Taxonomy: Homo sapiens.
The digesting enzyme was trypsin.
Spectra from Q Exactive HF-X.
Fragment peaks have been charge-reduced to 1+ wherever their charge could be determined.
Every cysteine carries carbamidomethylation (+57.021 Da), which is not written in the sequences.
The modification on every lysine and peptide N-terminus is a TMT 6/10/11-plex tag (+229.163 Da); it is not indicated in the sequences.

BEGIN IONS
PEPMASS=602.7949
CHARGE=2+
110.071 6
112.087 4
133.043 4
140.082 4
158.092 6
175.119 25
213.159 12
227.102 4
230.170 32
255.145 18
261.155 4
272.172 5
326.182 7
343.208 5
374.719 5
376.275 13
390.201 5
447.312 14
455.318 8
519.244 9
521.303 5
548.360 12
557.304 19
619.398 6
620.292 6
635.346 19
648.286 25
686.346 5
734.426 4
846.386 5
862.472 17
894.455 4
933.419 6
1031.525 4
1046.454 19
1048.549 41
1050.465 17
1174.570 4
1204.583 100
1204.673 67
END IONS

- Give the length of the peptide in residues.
  A total of 8 residues.

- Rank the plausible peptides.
  CEQ(+0.98)PTSPR
ID confidence: 99%
Not ruled out: n/a

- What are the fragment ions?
  - immonium R-NH3, 112.087
- immonium C(cam), 133.043
- y1-NH3, 158.092
- y1, 175.119
- cleaved tag, 230.170
- y2-NH3, 255.145
- y2, 272.172
- b1, 390.201
- b2, 519.244
- y5, 557.304
- a3, 620.292
- b3, 648.286
- y6, 686.346
- b5, 846.386
- b6, 933.419
- precursor, 1204.583

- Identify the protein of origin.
  Alpha-2-macroglobulin-like protein 1 (A2ML1, A8K2U0), residues 1338 to 1345.

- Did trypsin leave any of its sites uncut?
  No, none.

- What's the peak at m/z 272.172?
  m/z 272.172, ion y2, the last 2 residues (PR), charge 1+.

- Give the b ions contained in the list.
  b1, b2, b3, b5 and b6.